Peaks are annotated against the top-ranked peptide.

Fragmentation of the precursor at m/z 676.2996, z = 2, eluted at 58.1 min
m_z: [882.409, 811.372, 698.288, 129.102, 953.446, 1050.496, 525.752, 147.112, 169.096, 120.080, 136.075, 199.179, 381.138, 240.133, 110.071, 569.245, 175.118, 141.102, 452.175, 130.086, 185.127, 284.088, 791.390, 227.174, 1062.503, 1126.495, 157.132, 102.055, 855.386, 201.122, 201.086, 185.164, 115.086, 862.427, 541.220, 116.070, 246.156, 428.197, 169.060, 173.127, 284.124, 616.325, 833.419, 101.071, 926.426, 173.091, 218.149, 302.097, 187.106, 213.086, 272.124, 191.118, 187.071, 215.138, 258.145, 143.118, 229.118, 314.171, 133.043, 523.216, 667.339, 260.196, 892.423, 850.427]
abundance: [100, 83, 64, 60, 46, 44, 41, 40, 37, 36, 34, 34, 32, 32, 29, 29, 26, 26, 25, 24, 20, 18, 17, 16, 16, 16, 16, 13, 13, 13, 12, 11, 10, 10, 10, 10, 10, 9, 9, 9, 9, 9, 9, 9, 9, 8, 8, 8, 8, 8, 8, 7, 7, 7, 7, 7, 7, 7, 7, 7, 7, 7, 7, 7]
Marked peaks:
175.118  y(1) +R
246.156  y(2) +A
569.245  y(4) +C[+57.0215]Y
698.288  y(5) +E
811.372  y(6) +L
882.409  y(7) +A
953.446  y(8) +A
1050.496  y(9) +P
525.752  y(9) 2+
187.071  b(2) +EG
302.097  b(3) +D
541.220  b(6) +PAA
169.060  b(2)-H2O
284.088  b(3)-H2O
381.138  b(4)-H2O
452.175  b(5)-H2O
523.216  b(6)-H2O
102.055  a(1)
141.102  internal PA-CO
157.132  internal AL-CO
169.096  internal PA
185.127  internal AL
213.086  internal DP
240.133  internal PAA
284.124  internal DPA
314.171  internal ALE
133.043  immonium C(cam)
136.075  immonium Y
Possible sequences:
1. EGDPAALEC[+57.0215]YAR (0.99)
Elemental formula: C56H86N16O21S
Precursor mass error: -2.0 ppm
Bonds covered: 9 of 11
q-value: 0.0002
Precursor neutral mass: 1350.585 Da

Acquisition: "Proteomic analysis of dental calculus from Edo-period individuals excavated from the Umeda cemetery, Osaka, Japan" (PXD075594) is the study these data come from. Palaeoproteomic analysis of dental calculus from premodern commoners buried in an urban cemetery, used to identify dietary proteins and assess the accessibility of food items. Calculus from each individual was extracted separately, and EDTA and pellet fractions were analysed by LC-MS/MS alongside bone collagen stable isotope analysis. Calculus (<10 mg) decalcified with EDTA (Tryps-IN protocol); EDTA supernatant and washed pellet fractions digested with trypsin and Lys-C, C18 StageTip cleanup; LC-MS/MS on Orbitrap Q Exactive Plus. Sample details: organism: Homo sapiens; material: dental calculus (archaeological). Enzyme: trypsin. Fragment spectra were generated by HCD and measured on Q Exactive Plus.